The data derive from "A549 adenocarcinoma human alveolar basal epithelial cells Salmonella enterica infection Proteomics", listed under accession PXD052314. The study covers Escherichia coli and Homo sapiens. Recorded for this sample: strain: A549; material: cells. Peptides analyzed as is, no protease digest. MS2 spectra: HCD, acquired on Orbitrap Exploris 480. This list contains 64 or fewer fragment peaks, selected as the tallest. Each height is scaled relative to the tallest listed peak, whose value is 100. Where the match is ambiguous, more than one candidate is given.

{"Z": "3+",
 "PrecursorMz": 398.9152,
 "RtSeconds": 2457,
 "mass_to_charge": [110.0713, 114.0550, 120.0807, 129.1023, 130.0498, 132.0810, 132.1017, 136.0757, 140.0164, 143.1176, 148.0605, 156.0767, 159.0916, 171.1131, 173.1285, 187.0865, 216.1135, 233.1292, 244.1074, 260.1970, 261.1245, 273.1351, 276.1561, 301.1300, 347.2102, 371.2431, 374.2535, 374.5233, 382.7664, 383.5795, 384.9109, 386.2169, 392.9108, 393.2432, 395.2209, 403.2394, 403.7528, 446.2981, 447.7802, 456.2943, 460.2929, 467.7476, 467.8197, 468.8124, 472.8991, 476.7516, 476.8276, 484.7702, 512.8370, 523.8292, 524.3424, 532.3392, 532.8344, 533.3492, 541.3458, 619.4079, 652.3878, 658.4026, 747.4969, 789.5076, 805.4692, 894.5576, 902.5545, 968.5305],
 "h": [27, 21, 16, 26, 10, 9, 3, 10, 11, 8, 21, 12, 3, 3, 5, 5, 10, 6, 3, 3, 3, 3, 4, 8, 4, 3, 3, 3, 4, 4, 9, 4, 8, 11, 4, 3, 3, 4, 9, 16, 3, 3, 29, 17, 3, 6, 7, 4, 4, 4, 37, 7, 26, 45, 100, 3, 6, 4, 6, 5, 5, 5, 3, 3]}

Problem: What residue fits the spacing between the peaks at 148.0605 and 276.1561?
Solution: Delta = 128.0956; match: lysine (K) (residue mass 128.0950).

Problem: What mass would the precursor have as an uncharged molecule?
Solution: 1193.724 Da = 3 × (m/z − 1.00728).

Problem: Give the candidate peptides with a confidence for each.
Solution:
- (+42.01)-AGLPRRIIKE (near certain)

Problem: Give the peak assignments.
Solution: {"b(1)": 114.0550, "y(1)-H2O": 130.0498, "internal GL-CO": 143.1176, "y(1)": 148.0605, "internal GL": 171.1131, "y(2)": 276.1561, "b(6)++": 347.2102, "precursor-H2O+++": 392.9108, "precursor-NH3+++": 393.2432, "b(7)++": 403.7528, "y(7)-NH3++": 447.7802, "y(7)++": 456.2943, "b(8)++": 460.2929, "y(8)++": 512.8370, "b(9)++": 524.3424, "y(9)-H2O++": 532.3392, "y(9)-NH3++": 532.8344, "y(9)++": 541.3458, "y(7)-NH3": 894.5576, "b(8)-NH3": 902.5545}

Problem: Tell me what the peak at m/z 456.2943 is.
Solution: m/z 456.2943, ion y(7)++, the last 7 residues (PRRIIKE), charge 2+.

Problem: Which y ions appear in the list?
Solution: y1, y2, y7, y8 and y9.

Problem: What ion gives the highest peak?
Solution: m/z 541.3458 is y(9)++: the last 9 residues (GLPRRIIKE), charge 2+.

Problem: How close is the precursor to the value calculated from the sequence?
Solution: The mass error is -0.6 ppm, as the calculated m/z is 398.9154.